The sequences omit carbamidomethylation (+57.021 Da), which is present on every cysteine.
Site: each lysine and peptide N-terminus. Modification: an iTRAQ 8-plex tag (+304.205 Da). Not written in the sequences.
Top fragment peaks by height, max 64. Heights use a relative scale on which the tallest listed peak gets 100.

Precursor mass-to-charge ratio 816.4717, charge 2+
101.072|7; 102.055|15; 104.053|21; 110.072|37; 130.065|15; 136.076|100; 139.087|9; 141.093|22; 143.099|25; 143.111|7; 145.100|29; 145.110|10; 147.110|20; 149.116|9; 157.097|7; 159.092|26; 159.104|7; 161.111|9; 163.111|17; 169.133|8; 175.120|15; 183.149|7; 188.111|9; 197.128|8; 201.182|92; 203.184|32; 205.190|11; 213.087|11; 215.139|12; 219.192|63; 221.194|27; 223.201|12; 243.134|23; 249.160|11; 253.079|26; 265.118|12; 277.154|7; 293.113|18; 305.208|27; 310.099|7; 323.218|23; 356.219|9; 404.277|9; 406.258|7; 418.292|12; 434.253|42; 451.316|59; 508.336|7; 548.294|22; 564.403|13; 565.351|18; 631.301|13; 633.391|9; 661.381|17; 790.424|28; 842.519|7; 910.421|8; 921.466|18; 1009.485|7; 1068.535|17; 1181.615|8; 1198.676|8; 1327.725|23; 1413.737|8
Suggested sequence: ENLEMFLK, probability 99%
Monoisotopic mass: 1630.9214 Da
Error: +4.6 ppm
Share of listed intensity explained: 24%
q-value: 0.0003
Neutral mass: 1630.929 Da
Order taken from the database: none
Assignments: 451.316 [y1], 434.253 [b1], 790.424 [b4], 548.294 [b2], 104.053 [M immonium], 921.466 [b5], 1068.535 [b6], 661.381 [b3], 102.055 [E immonium], 564.403 [y2], 633.391 [a3], 1181.615 [b7], 1198.676 [y7], 842.519 [y4], 406.258 [a1]

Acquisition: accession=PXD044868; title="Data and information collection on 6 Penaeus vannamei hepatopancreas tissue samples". The sample derives from Penaeus vannamei. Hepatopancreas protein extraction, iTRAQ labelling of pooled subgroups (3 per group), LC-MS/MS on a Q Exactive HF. The peptides come from proteins digested with trypsin. Data were collected on Q Exactive HF.